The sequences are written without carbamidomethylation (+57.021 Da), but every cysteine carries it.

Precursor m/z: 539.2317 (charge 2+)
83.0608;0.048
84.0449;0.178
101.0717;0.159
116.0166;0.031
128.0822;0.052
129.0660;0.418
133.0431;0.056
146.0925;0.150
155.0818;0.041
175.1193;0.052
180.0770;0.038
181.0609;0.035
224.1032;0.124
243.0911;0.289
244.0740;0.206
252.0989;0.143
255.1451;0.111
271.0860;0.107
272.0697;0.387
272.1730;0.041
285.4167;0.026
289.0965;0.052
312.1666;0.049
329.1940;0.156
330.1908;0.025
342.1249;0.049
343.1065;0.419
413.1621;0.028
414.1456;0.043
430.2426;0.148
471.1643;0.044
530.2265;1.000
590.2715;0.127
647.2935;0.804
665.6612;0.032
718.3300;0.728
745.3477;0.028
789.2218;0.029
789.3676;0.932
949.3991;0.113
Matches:
  QCAAGCTGPR (99%)
PTMs: only the fixed ones
Formula: C40H68N16O15S2
Calculated mass: 1076.4491 Da
Mass error: -0.3 ppm
Order taken from the database: none
Annotation: y1 at 175.1193; y2 at 272.1730; y3 at 329.1940; y4 at 430.2426; y5 at 590.2715; y6 at 647.2935; y7 at 718.3300; y8 at 789.3676; y9 at 949.3991; b2 at 289.0965; y2-NH3 at 255.1451; y3-NH3 at 312.1666; b2-H2O at 271.0860; b2-NH3 at 272.0697; b3-H2O at 342.1249; b3-NH3 at 343.1065; b4-H2O at 413.1621; b4-NH3 at 414.1456; b5-NH3 at 471.1643; a1 at 101.0717; precursor-H2O++ at 530.2265; internal AG at 129.0660; internal GP at 155.0818; imm. Q-NH3 at 84.0449; imm. C(cam) at 133.0431

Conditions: The material is from Homo sapiens. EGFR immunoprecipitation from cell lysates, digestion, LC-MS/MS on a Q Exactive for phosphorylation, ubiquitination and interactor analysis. Conditions of this sample: material: cells; genotype: EGFR Y998A; treatment: EGF; extract: EGFR immunoprecipitate; method: AP-MS, Q Exactive. Fragmentation used: HCD.